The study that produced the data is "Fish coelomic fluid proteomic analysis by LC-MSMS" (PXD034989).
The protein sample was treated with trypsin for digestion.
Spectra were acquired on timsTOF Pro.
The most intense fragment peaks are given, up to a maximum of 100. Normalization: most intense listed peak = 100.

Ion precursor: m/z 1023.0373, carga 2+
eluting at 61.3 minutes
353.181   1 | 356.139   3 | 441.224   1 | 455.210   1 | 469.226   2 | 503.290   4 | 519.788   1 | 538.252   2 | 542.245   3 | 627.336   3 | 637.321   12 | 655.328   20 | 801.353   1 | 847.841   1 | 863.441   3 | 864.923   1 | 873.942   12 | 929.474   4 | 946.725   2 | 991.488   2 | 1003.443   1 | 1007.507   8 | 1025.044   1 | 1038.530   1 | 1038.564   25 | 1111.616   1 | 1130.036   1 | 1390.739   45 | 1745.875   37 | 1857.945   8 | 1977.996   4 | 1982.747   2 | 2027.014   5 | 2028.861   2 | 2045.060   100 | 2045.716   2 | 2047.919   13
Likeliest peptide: VSLPEEPPSAPPQNVIASGR
Match confidence: low, 60%
Precursor neutral mass: 2044.060 Da
Fragment assignments: 503.290 (y5) | 1038.564 (y10) | 519.788 (y10++) | 1390.739 (y14) | 1745.875 (y17) | 655.328 (b6) | 1007.507 (b10) | 864.923 (y17-NH3++) | 637.321 (b6-H2O) | 627.336 (a6) | 2045.060 (prec) | 353.181 (internal-PPSA) | 469.226 (internal-LPEE)